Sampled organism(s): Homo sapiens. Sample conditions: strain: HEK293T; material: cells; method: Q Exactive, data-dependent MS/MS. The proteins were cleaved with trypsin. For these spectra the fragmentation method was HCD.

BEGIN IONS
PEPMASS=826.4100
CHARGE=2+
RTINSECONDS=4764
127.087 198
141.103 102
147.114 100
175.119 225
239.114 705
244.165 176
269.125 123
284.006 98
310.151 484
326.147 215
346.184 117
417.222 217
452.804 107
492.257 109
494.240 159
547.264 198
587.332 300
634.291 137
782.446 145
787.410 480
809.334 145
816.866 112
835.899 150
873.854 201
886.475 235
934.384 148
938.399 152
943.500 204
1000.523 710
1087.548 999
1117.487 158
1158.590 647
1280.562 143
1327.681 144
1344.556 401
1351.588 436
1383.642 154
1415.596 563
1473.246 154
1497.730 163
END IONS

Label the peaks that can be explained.
1087.548 [y12]; 1000.523 [y11]; 1158.590 [y13]; 787.410 [y8]; 587.332 [y6]; 886.475 [y9]; 175.119 [y1]; 417.222 [y4]; 326.147 [b5]; 943.500 [y10]; 127.087 [a2]; 547.264 [b8-H2O]; 1497.730 [y18]; 494.240 [b7]; 634.291 [b9-H2O]; 269.125 [b4]; 346.184 [y3]; 492.257 [y11-NH3++]

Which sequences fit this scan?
{"GPGGGPAASGGVAEGIANGR": 0.99}

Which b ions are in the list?
b4, b5 and b7.

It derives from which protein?
Storkhead-box protein 2 (STOX2, Q9P2F5), residues 660 to 679.

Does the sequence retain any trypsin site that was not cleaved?
Zero missed sites.